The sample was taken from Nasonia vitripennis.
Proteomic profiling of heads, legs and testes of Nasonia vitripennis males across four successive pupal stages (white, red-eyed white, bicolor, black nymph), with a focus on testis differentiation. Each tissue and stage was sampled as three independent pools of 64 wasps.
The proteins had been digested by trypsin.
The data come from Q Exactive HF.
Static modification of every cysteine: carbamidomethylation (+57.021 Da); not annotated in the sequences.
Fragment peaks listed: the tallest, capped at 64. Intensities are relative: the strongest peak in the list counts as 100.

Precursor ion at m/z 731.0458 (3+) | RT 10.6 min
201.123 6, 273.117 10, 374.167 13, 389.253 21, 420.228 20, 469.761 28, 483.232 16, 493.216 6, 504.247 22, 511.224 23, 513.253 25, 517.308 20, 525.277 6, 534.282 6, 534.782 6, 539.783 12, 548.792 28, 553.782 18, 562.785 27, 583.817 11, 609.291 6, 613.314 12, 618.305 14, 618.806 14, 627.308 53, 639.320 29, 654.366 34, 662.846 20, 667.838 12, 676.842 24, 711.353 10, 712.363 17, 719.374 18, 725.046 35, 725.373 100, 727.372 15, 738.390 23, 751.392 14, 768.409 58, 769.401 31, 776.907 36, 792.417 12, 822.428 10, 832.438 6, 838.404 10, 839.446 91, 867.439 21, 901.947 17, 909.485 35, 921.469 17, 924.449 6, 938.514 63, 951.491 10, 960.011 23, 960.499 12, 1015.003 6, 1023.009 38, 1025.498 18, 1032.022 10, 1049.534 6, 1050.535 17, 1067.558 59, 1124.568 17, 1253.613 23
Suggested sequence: SGQTHKVEGTVEVANHQGGKK
Match confidence: very high, 99%
Other possibilities: none
Theoretical neutral mass: 2190.1141 Da
Precursor mass error: +0.7 ppm
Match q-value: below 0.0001
Protein match: Apolipophorins (100120378, A0A7M7G5E8)
Protein positions: 1118-1138
Precursor neutral mass: 2190.116 Da
Annotation: 201.12 internal TV; 273.12 b3; 374.17 b4; 389.25 y4; 420.23 y8++; 469.76 y9++; 483.23 a5; 493.22 b5-H2O; 504.25 b10-H2O++; 511.22 b5; 513.25 b10++; 517.31 y5; 525.28 y10-H2O++; 534.28 y10++; 534.78 y10++ M+1; 553.78 b11-H2O++; 562.79 b11++; 583.82 y11++; 618.31 b12-H2O++; 618.81 b12-H2O++ M+1; 627.31 b12++; 639.32 b6; 654.37 y6; 662.85 y13++; 667.84 b13-H2O++; 676.84 b13++; 712.36 b14++; 725.05 prec-H2O+++; 725.37 prec-NH3+++; 727.37 y14++; 738.39 b7; 768.41 y7; 776.91 y15++; 822.43 y8-NH3; 832.44 y16-NH3++; 839.45 y8; 867.44 b8; 901.95 b17++; 909.49 y17++; 924.45 b9; 938.51 y9; 951.49 y18-NH3++; 960.01 y18++; 1023.01 b20++; 1025.50 b10; 1050.54 y10-NH3; 1067.56 y10; 1124.57 b11; 1253.61 b12